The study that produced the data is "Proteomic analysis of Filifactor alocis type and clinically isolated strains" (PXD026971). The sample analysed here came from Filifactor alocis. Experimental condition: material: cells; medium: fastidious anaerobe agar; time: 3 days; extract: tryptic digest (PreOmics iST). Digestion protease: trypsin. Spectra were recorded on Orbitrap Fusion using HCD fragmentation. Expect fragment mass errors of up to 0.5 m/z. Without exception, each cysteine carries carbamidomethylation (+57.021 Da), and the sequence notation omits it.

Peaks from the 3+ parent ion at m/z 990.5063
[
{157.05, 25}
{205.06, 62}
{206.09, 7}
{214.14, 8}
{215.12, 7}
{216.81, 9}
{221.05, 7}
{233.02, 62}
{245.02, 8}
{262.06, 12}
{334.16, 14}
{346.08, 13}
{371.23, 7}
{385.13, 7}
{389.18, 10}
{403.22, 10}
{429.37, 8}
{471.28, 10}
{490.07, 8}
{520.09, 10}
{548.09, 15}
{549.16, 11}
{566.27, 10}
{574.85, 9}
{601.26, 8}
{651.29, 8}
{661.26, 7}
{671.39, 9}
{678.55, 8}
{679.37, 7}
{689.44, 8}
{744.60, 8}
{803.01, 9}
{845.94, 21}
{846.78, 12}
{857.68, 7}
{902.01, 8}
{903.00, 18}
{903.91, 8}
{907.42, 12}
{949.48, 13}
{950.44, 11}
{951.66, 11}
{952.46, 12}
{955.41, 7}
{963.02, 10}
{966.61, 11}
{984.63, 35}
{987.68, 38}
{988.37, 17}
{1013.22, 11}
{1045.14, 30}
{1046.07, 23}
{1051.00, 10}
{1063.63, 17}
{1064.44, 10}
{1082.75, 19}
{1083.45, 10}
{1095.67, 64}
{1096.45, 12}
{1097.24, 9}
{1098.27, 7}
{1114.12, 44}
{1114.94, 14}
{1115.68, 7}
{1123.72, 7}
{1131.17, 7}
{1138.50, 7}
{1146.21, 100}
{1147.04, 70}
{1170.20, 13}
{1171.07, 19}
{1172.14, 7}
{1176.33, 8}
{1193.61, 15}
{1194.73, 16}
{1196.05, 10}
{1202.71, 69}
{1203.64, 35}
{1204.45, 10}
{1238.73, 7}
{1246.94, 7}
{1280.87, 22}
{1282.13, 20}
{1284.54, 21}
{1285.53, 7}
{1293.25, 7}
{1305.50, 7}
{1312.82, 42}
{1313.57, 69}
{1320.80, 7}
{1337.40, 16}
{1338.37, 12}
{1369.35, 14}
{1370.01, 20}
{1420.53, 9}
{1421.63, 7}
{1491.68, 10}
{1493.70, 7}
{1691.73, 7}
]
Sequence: TMLGYLTTDAVIAQADLQDM(ox)LTRAVDK
Conf.: 99%
Mods: oxidation on M20 | Molecular formula: C127H213N33O44S2 | Precursor error: +2.9 ppm | Intensity explained: 43% | Protein: Arginine biosynthesis bifunctional protein ArgJ (argJ, D6GTX8) | Taxon: Filifactor alocis | Peptide ends: one end was not made by the enzyme | Order taken from the database: T1-M2, V11-I12, A13-Q14, D16-D19, M20-L21, T22-R23, A24-V25, D26-K27
Assigned peaks: [(205.06, "a2"), (216.81, "y4^2"), (233.02, "b2"), (245.02, "y2-NH3"), (262.06, "y2"), (346.08, "b3"), (385.13, "b4-H2O"), (403.22, "b4"), (566.27, "b5"), (651.29, "a6"), (661.26, "b6-H2O"), (671.39, "y6-H2O"), (689.44, "y6"), (845.94, "y15^2"), (949.48, "y8"), (952.46, "y17^2"), (984.63, "parent-H2O^3"), (987.68, "y18^2"), (1045.14, "y19^2"), (1095.67, "y20^2"), (1138.50, "a11"), (1146.21, "y21^2"), (1202.71, "y22^2"), (1284.54, "y23^2"), (1312.82, "y24^2"), (1369.35, "y25^2"), (1420.53, "y12"), (1421.63, "y12 iso1"), (1491.68, "y13")]